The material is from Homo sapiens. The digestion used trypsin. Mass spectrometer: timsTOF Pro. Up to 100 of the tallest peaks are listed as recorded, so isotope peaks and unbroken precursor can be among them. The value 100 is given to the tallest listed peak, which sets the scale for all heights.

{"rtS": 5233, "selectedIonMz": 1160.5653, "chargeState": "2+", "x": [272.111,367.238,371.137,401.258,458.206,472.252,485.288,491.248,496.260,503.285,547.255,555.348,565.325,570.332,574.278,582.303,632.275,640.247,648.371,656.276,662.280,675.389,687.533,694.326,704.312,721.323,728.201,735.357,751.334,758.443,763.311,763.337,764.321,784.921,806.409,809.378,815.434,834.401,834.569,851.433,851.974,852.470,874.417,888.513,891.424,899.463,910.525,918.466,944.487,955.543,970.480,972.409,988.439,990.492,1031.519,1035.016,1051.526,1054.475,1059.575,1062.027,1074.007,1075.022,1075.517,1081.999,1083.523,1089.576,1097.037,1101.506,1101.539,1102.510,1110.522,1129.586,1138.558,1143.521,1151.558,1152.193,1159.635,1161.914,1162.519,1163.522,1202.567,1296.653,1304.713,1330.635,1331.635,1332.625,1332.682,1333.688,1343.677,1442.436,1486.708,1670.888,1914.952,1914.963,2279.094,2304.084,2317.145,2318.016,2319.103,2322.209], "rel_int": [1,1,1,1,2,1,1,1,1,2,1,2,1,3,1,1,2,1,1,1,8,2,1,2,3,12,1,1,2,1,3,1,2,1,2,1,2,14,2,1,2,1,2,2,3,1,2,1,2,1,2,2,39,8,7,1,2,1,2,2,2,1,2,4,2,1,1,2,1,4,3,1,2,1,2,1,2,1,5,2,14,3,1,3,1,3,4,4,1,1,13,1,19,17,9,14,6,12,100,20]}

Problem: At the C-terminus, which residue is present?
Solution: Lysine (K).

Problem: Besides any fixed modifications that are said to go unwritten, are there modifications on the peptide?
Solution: Yes, the following: propionamide on C16.

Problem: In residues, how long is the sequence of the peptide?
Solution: 20 amino acid residues.

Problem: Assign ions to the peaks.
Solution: y5+ (662.28); y8+ (988.44); y10+ (1202.57); y11+ (1330.64); y13+ (1486.71); y17+ (1914.96); y18++ (1031.52); b6+ (721.32); b7+ (834.40); b8+ (891.42); b9+ (990.49); b12+ (1332.68); y13-NH3++ (735.36); b5-H2O+ (632.28); a7+ (806.41); precursor-H2O++ (1151.56); y11+ 13C (1331.64); b12+ 13C (1333.69)

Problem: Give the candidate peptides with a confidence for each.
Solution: EEFPFALGVQTLPQTC(+71.04)DEPK
Chance of being right: 98%